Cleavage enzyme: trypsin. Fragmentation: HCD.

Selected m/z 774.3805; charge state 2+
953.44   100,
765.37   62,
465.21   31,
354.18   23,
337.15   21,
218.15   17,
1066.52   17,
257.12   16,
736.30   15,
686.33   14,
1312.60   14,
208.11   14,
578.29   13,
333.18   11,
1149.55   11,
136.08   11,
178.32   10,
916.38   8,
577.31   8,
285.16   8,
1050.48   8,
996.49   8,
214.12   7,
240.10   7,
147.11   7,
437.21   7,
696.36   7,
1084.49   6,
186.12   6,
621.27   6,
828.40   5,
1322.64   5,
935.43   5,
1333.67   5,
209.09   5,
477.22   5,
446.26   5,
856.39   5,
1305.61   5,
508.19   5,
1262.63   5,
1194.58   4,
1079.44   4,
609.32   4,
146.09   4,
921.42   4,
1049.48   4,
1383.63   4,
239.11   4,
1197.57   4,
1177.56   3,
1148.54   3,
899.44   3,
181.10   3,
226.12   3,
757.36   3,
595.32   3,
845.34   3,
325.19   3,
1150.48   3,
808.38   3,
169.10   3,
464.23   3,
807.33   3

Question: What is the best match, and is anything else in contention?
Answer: {"QPQQLPC(cam)SYIDAK": "99%"}

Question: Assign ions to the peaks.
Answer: y1 147.11 | y2 218.15 | y3 333.18 | y4 446.26 | y5 609.32 | y6 696.36 | y7 856.39 | y8 953.44 | y8++ 477.22 | y9 1066.52 | y10 1194.58 | y11 1322.64 | b2 226.12 | b3 354.18 | b5 595.32 | y8-H2O 935.43 | y10-NH3 1177.56 | y11-NH3 1305.61 | b2-H2O 208.11 | b2-NH3 209.09 | b3-NH3 337.15 | b4-H2O 464.23 | b4-NH3 465.21 | b5-H2O 577.31 | b5-NH3 578.29 | b8-H2O 921.42 | b9-H2O 1084.49 | b10-H2O 1197.57 | b11-H2O 1312.60 | b12-H2O 1383.63 | parent-H2O++ 765.37 | int. QQ 257.12 | int. PC(cam)SY 508.19 | int. PC(cam)SYI 621.27 | int. PC(cam)SYID 736.30 | imm. Y 136.08
Likely co-fragmented peptide: GVSYHDDAAYASEQSPTGTASPAAAPNAC(cam)PK, charge 4, m/z 773.60; its peaks: y6 686.33 | y7 757.36 | y8 828.40 | b8 845.34 | y9 899.44 | b9 916.38 | y10 996.49 | b10 1079.44 | b11 1150.48